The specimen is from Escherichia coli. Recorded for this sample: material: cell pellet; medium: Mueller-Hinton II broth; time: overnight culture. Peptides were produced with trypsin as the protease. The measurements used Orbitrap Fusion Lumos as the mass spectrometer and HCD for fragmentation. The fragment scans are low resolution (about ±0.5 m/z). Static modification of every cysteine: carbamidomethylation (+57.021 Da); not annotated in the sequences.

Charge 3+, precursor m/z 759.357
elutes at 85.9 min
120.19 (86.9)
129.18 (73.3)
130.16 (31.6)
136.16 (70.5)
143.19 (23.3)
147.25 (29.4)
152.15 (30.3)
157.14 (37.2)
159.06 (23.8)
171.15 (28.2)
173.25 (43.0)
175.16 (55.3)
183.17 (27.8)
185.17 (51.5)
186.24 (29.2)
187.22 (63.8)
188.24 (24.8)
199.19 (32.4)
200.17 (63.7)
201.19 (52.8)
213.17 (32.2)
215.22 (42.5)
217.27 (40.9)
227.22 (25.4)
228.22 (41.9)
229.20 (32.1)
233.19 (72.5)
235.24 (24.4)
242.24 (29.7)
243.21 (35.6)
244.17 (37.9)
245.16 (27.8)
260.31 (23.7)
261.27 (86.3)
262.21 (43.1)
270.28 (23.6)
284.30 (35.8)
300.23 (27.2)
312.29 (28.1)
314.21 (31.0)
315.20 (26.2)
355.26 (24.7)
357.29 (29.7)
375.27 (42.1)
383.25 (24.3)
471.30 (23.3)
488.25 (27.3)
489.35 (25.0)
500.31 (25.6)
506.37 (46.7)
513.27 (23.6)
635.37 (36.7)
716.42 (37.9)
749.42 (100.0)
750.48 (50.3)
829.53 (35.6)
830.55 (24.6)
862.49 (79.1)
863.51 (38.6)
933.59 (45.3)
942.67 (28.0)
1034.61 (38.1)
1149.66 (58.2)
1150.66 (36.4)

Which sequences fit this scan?
MEFTTGLM[Oxidation]SLDTALNEMLSR - 0.85 or M[Oxidation]EFTTGLMSLDTALNEMLSR - 0.15

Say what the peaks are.
120.19 is immonium F; 157.14 is y1-H2O; 175.16 is y1; 233.19 is a2; 261.27 is b2; 262.21 is y2; 357.29 is y3-H2O; 375.27 is y3; 488.25 is y4-H2O; 506.37 is y4; 635.37 is y5; 749.42 is y6; 750.48 is y6+i; 862.49 is y7; 863.51 is y7+i; 933.59 is y8; 942.67 is b17-H2O²⁺; 1034.61 is y9; 1149.66 is y10; 1150.66 is y10+i